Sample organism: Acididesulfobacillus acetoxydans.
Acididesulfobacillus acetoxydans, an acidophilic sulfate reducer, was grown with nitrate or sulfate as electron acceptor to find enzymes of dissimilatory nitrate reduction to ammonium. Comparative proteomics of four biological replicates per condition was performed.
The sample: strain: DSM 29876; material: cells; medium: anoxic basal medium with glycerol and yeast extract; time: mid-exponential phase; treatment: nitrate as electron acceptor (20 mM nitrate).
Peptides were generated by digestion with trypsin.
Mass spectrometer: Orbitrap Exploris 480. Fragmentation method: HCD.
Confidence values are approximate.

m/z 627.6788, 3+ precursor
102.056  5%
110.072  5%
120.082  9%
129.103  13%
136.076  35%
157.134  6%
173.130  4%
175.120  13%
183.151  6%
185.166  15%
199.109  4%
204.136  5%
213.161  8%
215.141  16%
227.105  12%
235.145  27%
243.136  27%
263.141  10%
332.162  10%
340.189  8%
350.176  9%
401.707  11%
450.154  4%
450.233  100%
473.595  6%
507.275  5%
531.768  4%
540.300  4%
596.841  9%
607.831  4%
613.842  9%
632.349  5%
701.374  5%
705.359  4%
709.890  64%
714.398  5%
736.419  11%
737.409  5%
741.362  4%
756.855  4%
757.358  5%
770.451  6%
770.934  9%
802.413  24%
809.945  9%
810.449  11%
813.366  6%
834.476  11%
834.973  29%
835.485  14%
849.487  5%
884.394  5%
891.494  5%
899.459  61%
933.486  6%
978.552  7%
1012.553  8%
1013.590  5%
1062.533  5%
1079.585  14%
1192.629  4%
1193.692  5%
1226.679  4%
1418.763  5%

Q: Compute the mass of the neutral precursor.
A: 1880.015 Da, calculated as (m/z − 1.00728) × 3.

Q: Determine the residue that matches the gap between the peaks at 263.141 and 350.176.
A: The observed gap, 87.035, agrees with the residue mass of serine (S), 87.032.

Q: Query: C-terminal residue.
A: Residue: arginine (R).

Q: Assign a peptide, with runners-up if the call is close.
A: VYSLPELTEIQKYAAR [secure, 99%]

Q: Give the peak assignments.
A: 175.12 is y(1) +R; 736.42 is y(6); 849.49 is y(7) +I; 978.55 is y(8) +E; 1079.59 is y(9) +T; 540.30 is y(9) 2+; 596.84 is y(10) 2+ +L; 1418.76 is y(12) +PE; 709.89 is y(12) 2+; 809.95 is y(14) 2+ +SL; 891.49 is y(15) 2+ +Y; 263.14 is b(2) +VY; 350.18 is b(3) +S; 701.37 is b(12) 2+; 332.16 is b(3)-H2O; 235.15 is a(2); 340.19 is internal LPE; 102.06 is imm(E); 136.08 is imm(Y); 810.45 is y(14) 2+ M+1

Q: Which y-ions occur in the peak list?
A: y1, y6, y7, y8, y9, y10, y12, y14 and y15.

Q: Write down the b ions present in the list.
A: b2, b3 and b12.

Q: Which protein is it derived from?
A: Nicotinate phosphoribosyltransferase (DEACI_0507, A0A8S0Y237), residues 415 to 430.

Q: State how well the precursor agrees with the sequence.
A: Theoretical m/z = 627.6754, thus error = +5.4 ppm.